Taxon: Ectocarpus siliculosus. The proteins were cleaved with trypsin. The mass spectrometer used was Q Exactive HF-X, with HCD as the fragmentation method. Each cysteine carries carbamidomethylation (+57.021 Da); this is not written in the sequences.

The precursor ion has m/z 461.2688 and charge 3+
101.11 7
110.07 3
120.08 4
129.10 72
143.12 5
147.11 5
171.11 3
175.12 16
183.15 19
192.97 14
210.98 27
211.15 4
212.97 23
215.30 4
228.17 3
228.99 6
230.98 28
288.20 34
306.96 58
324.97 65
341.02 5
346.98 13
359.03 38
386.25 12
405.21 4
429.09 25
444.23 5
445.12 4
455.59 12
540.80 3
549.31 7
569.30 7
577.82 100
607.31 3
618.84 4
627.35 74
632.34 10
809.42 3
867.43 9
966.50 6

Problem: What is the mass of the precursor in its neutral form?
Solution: Taking the proton mass 1.00728 off the m/z and then multiplying by 3 gives 1380.785 Da.

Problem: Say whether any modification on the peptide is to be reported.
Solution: No, none.

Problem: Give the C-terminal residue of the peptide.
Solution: Arginine, i.e. R.

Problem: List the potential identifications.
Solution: KVGPNDRVVELR
Est. probability: 0.99

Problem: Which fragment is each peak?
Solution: 577.82 is y10²⁺; 627.35 is y11²⁺; 288.20 is y2; 175.12 is y1; 386.25 is y6²⁺; 455.59 is prec-NH3³⁺; 549.31 is y9²⁺; 101.11 is a1; 569.30 is y10-NH3²⁺; 618.84 is y11-NH3²⁺; 211.15 is b2-NH3; 228.17 is b2; 540.80 is y9-NH3²⁺